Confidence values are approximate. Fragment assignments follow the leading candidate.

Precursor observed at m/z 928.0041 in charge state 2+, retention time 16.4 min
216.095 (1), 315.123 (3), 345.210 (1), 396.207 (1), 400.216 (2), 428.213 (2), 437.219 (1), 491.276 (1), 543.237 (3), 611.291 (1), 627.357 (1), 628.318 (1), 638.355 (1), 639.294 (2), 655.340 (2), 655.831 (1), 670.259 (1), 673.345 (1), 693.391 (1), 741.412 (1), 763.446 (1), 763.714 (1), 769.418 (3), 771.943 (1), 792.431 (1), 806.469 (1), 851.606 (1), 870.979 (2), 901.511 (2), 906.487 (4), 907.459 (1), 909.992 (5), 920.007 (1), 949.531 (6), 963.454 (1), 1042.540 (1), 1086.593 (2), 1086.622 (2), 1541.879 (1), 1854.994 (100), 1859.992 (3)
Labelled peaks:
  345.210 y(3) +TPK
  949.531 y(9)
  1086.593 y(10) +H
  806.469 y(15)(2+)
  870.979 y(16)(2+) +E
  428.213 b(4)
  543.237 b(5) +D
  769.418 b(7) +LL
  655.831 b(12)(2+)
  216.095 a(2)
  400.216 a(4)
  741.412 a(7)
  1854.994 parent
Ranking:
1. [Carbamidomethyl]-GEALDLLHGSLFLSTPK (0.35)

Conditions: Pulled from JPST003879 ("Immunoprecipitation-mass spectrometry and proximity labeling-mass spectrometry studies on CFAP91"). Sampled organism(s): Mus musculus. Conditions of this sample: method: nanoLC-MS/MS, timsTOF Pro. Proteolysis was carried out with trypsin.